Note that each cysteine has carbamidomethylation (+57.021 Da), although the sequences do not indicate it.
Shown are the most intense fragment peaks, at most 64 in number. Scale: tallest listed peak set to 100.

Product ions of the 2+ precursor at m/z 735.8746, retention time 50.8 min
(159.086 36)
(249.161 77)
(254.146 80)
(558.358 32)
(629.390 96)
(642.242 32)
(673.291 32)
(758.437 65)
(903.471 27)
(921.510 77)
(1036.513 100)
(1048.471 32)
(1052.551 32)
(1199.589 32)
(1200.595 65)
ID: GTIYDYEAIALNK
Posterior probability: 0.99
Formula: C67H103N15O22 | Precursor error: -3.8 ppm | Share of listed intensity explained: 62% | Bond coverage: 6 of 12 | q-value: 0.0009 | Protein's organism: Pan troglodytes | Order not fixed by the main ion series: G1-I3, I9-K13
Peaks accounted for:
* 1036.513 = y9+
* 629.390 = y6+
* 254.146 = b3-H2O+
* 921.510 = y8+
* 758.437 = y7+
* 558.358 = y5+
* 1199.589 = y10+
* 903.471 = y8-H2O+

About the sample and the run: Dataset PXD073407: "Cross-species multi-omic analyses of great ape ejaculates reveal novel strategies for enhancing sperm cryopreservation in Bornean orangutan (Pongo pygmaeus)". The study's record names Pan troglodytes and Pongo pygmaeus. Conditions of this sample: material: seminal plasma. Digestion was done with trypsin. Instrument: Orbitrap Fusion.